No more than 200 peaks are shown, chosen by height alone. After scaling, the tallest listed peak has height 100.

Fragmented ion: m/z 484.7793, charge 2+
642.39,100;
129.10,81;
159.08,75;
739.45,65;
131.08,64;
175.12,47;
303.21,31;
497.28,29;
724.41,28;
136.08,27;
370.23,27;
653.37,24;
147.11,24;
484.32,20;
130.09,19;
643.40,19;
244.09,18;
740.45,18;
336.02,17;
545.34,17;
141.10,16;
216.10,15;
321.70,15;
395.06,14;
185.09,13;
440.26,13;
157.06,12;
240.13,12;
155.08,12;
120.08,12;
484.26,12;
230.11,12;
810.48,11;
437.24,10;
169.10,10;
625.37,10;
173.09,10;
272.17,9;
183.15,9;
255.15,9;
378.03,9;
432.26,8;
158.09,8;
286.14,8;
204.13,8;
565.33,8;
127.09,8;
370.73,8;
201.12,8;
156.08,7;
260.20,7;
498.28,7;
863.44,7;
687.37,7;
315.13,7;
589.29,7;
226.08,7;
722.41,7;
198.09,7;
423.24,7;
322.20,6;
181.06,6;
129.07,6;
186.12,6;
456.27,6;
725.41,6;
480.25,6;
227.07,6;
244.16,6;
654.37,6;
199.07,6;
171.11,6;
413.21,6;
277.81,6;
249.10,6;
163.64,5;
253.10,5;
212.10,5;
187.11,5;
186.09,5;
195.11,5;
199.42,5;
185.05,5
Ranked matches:
#1 SAAPPLEKR | 0.99
Modifications: none
Monoisotopic mass: 967.5451 Da
Measured neutral mass: 967.544 Da
Marked peaks: y5 = 642.39; b2 = 159.08; y6 = 739.45; a2 = 131.08; y1 = 175.12; y2 = 303.21; y6++ = 370.23; y5 13C = 643.40; y6 13C = 740.45; y4 = 545.34; int(AP-CO) = 141.10; y5++ = 321.70; int(AAP) = 240.13; b3 = 230.11; y7 = 810.48; int(AP) = 169.10; y5-NH3 = 625.37; y3 = 432.26; y1-NH3 = 158.09; int(PPLEK) = 565.33; y6++ 13C = 370.73; y6-NH3 = 722.41; b3-H2O = 212.10; int(PP) = 195.11

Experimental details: Sample details: material: conidial surface peptides (trypsin shaving); medium: potato dextrose agar. Protease used: trypsin. Instrument used: Q Exactive HF.